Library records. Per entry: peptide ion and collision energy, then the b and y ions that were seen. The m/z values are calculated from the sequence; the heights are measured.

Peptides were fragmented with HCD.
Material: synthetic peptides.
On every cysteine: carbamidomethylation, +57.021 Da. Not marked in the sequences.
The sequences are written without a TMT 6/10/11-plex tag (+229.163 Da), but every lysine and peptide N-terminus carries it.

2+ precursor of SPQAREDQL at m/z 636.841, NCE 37
317.202 | 261 <b1>
385.230 | 65 <b5++>
449.751 | 43 <b6++>
507.264 | 999 <b7++>
542.314 | 130 <b3>
571.294 | 109 <b8++>
613.351 | 87 <b4>
956.480 | 239 <y8>

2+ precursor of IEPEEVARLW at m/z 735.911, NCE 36
205.097 | 110 <y1>
318.181 | 80 <y2>
343.254 | 380 <b1>
472.297 | 709 <b2>
474.282 | 50 <y3>
545.319 | 70 <y4>
569.350 | 30 <b3>
577.324 | 430 <b8++>
633.866 | 80 <b9++>
644.388 | 230 <y5>
698.392 | 240 <b4>
773.430 | 190 <y6>
827.435 | 589 <b5>
902.473 | 40 <y7>
926.503 | 230 <b6>
997.540 | 150 <b7>
999.526 | 999 <y8>
1128.568 | 390 <y9>

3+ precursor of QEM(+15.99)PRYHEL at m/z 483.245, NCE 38
132.102 | 386 <y1>
261.145 | 35 <y2>
358.229 | 403 <b1>
407.714 | 18 <y6++>
444.234 | 579 <b5++>
487.271 | 876 <b2>
525.766 | 315 <b6++>
561.267 | 35 <y4>
594.295 | 999 <b7++>
634.307 | 123 <b3>
658.816 | 105 <b8++>
814.421 | 105 <y6>

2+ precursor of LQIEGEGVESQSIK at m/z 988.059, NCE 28
343.254 | 500 <b1>
376.276 | 999 <y1>
471.313 | 500 <b2>
584.397 | 500 <b3>
713.440 | 999 <b4>
791.482 | 500 <y5>
899.504 | 500 <b6>
1076.615 | 500 <y8>
1262.679 | 500 <y10>

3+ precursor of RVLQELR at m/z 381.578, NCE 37
175.119 | 929 <y1>
193.639 | 330 <b1++>
243.174 | 40 <b2++>
288.203 | 999 <y2>
299.716 | 140 <b3++>
363.745 | 440 <b4++>
386.271 | 50 <b1>
417.246 | 370 <y3>
428.266 | 569 <b5++>
484.808 | 90 <b6++>
545.304 | 480 <y4>
598.424 | 100 <b3>
658.388 | 250 <y5>
726.482 | 60 <b4>
757.457 | 180 <y6>
855.525 | 60 <b5>

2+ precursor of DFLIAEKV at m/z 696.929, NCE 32
345.197 | 629 <b1>
475.344 | 470 <y2>
492.266 | 410 <b2>
604.387 | 300 <y3>
605.350 | 849 <b3>
638.389 | 999 <b7++>
675.424 | 929 <y4>
718.434 | 559 <b4>
788.508 | 500 <y5>
789.471 | 330 <b5>
901.592 | 250 <y6>
918.513 | 230 <b6>
1048.660 | 300 <y7>

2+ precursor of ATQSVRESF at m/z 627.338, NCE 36
166.086 | 272 <y1>
253.118 | 246 <y2>
301.207 | 337 <b1>
382.161 | 26 <y3>
402.255 | 182 <b2>
436.761 | 480 <b6++>
501.283 | 221 <b7++>
530.314 | 428 <b3>
538.262 | 91 <y4>
544.799 | 376 <b8++>
617.346 | 999 <b4>
637.330 | 117 <y5>
716.414 | 480 <b5>
724.362 | 182 <y6>
852.421 | 182 <y7>
953.469 | 558 <y8>